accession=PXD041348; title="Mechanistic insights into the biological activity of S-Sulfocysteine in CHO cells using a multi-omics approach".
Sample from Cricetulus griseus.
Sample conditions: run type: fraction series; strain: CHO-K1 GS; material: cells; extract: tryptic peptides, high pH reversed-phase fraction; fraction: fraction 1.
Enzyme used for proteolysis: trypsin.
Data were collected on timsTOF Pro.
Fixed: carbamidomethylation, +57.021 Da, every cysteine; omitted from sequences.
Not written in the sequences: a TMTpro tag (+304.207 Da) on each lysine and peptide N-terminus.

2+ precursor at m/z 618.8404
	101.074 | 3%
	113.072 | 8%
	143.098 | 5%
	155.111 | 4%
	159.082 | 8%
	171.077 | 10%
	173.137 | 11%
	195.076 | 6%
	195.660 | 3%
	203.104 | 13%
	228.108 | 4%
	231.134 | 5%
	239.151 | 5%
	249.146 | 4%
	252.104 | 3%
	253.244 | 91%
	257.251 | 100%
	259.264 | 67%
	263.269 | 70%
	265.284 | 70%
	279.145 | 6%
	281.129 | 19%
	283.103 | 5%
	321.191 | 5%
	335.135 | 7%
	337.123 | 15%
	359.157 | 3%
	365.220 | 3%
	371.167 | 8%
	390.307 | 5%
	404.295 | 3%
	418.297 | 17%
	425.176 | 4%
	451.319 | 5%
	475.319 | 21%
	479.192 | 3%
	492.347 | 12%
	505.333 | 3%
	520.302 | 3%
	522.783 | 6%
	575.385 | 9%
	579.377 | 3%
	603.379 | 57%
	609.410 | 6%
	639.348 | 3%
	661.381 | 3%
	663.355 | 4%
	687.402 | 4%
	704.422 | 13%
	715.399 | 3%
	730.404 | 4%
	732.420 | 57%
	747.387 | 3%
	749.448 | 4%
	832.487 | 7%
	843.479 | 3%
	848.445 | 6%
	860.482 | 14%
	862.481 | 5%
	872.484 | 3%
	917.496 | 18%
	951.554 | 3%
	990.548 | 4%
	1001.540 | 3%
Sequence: LGQEQGTSL
P(correct): 95%
Also possible: none found
Calculated monoisotopic mass: 1235.6682 Da
Explained intensity: 25%
Cleavages seen: 6 of 8
Peptide ends: one end was not made by the enzyme
Stretches of unproven order: T7-L9
Fragment ions:
	101.074 | 3% "?"
	113.072 | 8% "?"
	143.098 | 5% "?"
	155.111 | 4% "?"
	159.082 | 8% "?"
	171.077 | 10% "?"
	173.137 | 11% "?"
	195.076 | 6% "?"
	195.660 | 3% "?"
	203.104 | 13% "?"
	228.108 | 4% "?"
	231.134 | 5% "?"
	239.151 | 5% "?"
	249.146 | 4% "?"
	252.104 | 3% "?"
	253.244 | 91% "?"
	257.251 | 100% "?"
	259.264 | 67% "?"
	263.269 | 70% "?"
	265.284 | 70% "?"
	279.145 | 6% "?"
	281.129 | 19% "?"
	283.103 | 5% "?"
	321.191 | 5% "?"
	335.135 | 7% "?"
	337.123 | 15% "?"
	359.157 | 3% "?"
	365.220 | 3% "?"
	371.167 | 8% "?"
	390.307 | 5% "a1+"
	404.295 | 3% "?"
	418.297 | 17% "b1+"
	425.176 | 4% "?"
	451.319 | 5% "?"
	475.319 | 21% "b2+"
	479.192 | 3% "?"
	492.347 | 12% "?"
	505.333 | 3% "?"
	520.302 | 3% "?"
	522.783 | 6% "?"
	575.385 | 9% "a3+"
	579.377 | 3% "?"
	603.379 | 57% "b3+"
	609.410 | 6% "?"
	639.348 | 3% "?"
	661.381 | 3% "?"
	663.355 | 4% "?"
	687.402 | 4% "?"
	704.422 | 13% "a4+"
	715.399 | 3% "b4-NH3+"
	730.404 | 4% "?"
	732.420 | 57% "b4+"
	747.387 | 3% "?"
	749.448 | 4% "?"
	832.487 | 7% "a5+"
	843.479 | 3% "?"
	848.445 | 6% "?"
	860.482 | 14% "b5+"
	862.481 | 5% "?"
	872.484 | 3% "?"
	917.496 | 18% "b6+"
	951.554 | 3% "?"
	990.548 | 4% "?"
	1001.540 | 3% "?"